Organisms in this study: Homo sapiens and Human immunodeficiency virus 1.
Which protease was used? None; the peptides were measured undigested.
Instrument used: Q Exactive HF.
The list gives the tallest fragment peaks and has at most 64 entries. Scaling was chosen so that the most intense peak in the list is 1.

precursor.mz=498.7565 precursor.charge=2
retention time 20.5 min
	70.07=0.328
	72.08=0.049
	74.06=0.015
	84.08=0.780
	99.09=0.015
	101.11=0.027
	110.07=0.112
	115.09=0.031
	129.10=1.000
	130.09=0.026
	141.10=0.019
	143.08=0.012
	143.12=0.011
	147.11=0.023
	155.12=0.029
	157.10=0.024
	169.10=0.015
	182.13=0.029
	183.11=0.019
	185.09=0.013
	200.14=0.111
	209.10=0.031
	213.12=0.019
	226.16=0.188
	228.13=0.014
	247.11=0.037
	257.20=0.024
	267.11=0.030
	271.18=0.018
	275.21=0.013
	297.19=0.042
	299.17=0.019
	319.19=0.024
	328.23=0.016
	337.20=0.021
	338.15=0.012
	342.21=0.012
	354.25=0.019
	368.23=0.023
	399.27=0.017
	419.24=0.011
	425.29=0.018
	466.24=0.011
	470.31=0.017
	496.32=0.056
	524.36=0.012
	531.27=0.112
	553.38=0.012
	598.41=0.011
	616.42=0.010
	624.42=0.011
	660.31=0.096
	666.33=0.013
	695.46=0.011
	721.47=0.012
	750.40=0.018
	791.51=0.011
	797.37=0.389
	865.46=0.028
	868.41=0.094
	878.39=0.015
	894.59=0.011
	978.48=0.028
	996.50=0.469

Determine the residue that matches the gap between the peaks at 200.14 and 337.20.
Peak-to-peak difference 137.06; matches histidine (H), residue mass 137.06.

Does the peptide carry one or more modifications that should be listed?
The answer is no.

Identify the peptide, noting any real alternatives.
1) KAHEGARPM - 99%

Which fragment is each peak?
247.11	y2 +PM
531.27	y5 +GAR
660.31	y6 +E
797.37	y7 +H
868.41	y8 +A
200.14	b2 +KA
337.20	b3 +H
466.24	b4 +E
750.40	b7 +GAR
182.13	b2-H2O
183.11	b2-NH3
319.19	b3-H2O
101.11	a1
996.50	prec
338.15	internal AHE
70.07	immonium P
84.08	immonium K-NH3
110.07	immonium H

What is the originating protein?
Coronin-1C (CORO1C, Q9ULV4, Homo sapiens), residues 214 to 222 (not unique: other genes encoding it, 1).

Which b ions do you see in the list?
b2, b3, b4 and b7.